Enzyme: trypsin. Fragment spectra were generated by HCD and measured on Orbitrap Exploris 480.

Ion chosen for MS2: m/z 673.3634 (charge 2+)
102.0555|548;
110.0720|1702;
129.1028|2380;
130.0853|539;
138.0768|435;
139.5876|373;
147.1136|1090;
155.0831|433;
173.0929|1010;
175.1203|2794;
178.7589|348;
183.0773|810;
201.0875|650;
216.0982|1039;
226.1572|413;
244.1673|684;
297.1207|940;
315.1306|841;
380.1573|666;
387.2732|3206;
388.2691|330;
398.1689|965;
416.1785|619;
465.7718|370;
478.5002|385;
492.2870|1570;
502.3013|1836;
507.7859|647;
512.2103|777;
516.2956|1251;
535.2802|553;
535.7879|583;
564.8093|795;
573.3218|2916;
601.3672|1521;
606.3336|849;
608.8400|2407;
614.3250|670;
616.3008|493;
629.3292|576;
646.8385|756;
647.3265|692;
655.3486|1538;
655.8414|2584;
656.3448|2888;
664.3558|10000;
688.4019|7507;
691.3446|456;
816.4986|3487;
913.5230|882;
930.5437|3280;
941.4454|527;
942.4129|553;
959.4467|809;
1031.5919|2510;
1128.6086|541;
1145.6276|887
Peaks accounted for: 175.1203: y1+ +R, 387.2732: y3+ +LV, 502.3013: y4+ +D, 601.3672: y5+ +V, 688.4019: y6+ +S, 816.4986: y7+ +K, 930.5437: y8+ +N, 465.7718: y8++, 1031.5919: y9+ +T, 516.2956: y9++, 1145.6276: y10+ +N, 573.3218: y10++, 608.8400: y11++ +A, 201.0875: b2+ +EA, 315.1306: b3+ +N, 416.1785: b4+ +T, 959.4467: b9+, 913.5230: y8-NH3+, 507.7859: y9-NH3++, 1128.6086: y10-NH3+, 564.8093: y10-NH3++, 183.0773: b2-H2O+, 297.1207: b3-H2O+, 398.1689: b4-H2O+, 512.2103: b5-H2O+, 941.4454: b9-H2O+, 942.4129: b9-NH3+, 102.0555: a1+, 173.0929: a2+, 664.3558: p-H2O++, 216.0982: int. NT
Top hit: EANTNKSVDLVR
Estimated probability: 99%
Not ruled out: none found
Mods: none; Calculated monoisotopic mass: 1344.6997 Da; Precursor mass error: +9.3 ppm; Intensity explained: 70%; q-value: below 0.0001; Observed mass: 1344.712 Da